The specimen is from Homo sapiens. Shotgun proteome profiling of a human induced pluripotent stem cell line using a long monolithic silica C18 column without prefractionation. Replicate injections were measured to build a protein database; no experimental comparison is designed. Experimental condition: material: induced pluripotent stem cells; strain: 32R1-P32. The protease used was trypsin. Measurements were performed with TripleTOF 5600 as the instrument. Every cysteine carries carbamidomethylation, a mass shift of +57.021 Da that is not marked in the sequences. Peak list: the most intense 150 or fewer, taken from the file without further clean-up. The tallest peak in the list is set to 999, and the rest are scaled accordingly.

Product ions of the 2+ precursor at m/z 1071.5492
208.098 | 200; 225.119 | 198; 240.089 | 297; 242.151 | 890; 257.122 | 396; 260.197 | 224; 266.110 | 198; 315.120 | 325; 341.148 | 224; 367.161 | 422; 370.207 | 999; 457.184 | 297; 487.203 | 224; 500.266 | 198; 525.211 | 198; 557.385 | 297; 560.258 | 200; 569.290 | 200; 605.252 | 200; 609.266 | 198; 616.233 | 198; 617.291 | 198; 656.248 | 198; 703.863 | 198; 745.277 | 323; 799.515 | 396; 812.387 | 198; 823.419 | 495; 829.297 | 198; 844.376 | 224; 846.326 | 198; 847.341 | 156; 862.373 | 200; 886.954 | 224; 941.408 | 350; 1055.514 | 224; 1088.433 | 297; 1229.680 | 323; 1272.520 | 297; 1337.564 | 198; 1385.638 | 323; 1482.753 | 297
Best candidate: LQQQPGCTAEETLEALILK
Chance of being right: 0.90
Elemental formula: C92H156N24O32S
Calculated monoisotopic mass: 2141.1038 Da
Mass error: -9.3 ppm
Intensity explained: 29%
Cleavages seen: 6 of 18
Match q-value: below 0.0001
Protein match: DNA-directed RNA polymerase III subunit RPC1 (POLR3A, O14802)
Position in protein: 736-754
Annotation: 370.207 = b3, 242.151 = b2, 799.515 = y7, 1229.680 = y11, 260.197 = y2, 886.954 = y16++, 225.119 = b2-NH3, 812.387 = b7